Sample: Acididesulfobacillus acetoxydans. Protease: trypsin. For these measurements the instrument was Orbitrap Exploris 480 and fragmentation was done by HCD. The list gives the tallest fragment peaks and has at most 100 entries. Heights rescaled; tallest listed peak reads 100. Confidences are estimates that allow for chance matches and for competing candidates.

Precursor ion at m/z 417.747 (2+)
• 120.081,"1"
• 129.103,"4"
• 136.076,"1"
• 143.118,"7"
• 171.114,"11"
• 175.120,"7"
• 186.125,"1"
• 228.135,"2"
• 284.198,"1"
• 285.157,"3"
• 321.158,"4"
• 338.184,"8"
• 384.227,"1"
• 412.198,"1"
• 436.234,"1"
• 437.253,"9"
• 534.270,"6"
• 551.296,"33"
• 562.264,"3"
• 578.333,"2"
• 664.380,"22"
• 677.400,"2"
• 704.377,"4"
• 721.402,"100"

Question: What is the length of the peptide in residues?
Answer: Number of residues: 7.

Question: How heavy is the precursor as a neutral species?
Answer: It comes to 833.479 Da, via (m/z − 1.00728) × 2.

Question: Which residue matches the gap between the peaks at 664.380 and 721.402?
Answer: They sit 57.022 apart, and that matches glycine (G) (residue mass 57.021).

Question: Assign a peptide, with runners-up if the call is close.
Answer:
- IGLNVYR 99%

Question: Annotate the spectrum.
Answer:
721.402 → y6
551.296 → y4
664.380 → y5
171.114 → b2
437.253 → y3
338.184 → y2
143.118 → a2
175.120 → y1
534.270 → y4-NH3
321.158 → y2-NH3
704.377 → y6-NH3
285.157 → int(GLN)
228.135 → int(LN)
384.227 → int(GLNV)
136.076 → Y immonium
284.198 → b3